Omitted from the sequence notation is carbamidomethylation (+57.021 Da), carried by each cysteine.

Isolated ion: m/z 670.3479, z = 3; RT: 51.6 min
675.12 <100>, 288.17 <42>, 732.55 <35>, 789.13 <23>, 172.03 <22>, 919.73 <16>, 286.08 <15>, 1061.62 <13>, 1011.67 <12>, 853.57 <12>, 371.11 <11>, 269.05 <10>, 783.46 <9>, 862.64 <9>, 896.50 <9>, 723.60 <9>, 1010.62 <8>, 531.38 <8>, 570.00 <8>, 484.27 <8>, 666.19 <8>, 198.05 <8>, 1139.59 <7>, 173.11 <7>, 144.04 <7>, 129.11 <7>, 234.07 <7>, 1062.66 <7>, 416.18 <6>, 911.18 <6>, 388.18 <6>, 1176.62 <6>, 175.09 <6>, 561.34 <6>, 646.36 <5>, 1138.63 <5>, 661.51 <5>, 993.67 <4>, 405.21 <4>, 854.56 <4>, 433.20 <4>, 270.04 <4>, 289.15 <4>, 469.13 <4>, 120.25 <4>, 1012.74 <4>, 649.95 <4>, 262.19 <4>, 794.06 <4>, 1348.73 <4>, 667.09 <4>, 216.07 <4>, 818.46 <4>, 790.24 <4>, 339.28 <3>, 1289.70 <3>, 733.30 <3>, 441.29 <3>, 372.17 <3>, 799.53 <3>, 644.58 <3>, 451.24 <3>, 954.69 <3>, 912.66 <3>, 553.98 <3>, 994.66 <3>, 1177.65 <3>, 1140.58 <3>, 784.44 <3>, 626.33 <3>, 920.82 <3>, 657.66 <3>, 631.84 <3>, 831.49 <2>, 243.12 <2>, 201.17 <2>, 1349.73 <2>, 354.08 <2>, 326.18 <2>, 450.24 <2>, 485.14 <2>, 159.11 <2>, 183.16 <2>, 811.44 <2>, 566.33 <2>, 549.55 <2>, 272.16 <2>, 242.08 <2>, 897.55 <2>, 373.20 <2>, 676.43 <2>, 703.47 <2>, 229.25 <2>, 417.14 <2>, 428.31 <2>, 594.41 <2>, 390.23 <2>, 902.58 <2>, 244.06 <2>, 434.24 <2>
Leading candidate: [Carbamyl]-QNFIDPLQNLHDKDLR (prob. 90%)
Mods: carbamylation on the N-terminus | Chemical formula: C87H137N27O28 | Error: +4.6 ppm | Intensity explained: 58% | Species: Mus musculus | Residues whose order the peaks leave open: K13-D14
Peak labels:
a1 144.04
b1 172.03
y1 175.09
b2-NH3 269.05
b2 286.08
y2 288.17
a3 405.21
b3-NH3 416.18
b3-NH3 isotope 417.14
b3 433.20
y4 531.38
y9²⁺ 570.00
y10²⁺ 626.33
y5 646.36
y11²⁺ 675.12
y12-H2O²⁺ 723.60
y12²⁺ 732.55
y6 783.46
y6 isotope 784.44
y13²⁺ 789.13
y14-H2O²⁺ or b7-H2O 853.57
y14²⁺ 862.64
y7 896.50
y7 isotope 897.55
y15²⁺ 919.73
y8 1010.62
y9 1138.63
y11 1348.73
y11 isotope 1349.73

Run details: The sample was taken from Mus musculus. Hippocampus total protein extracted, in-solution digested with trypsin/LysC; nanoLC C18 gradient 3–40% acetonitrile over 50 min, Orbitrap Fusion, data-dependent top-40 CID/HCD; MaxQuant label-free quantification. The digesting enzyme was trypsin. Spectra were recorded on Orbitrap Fusion ETD using HCD fragmentation. Fragment m/z values are accurate only to about 0.5.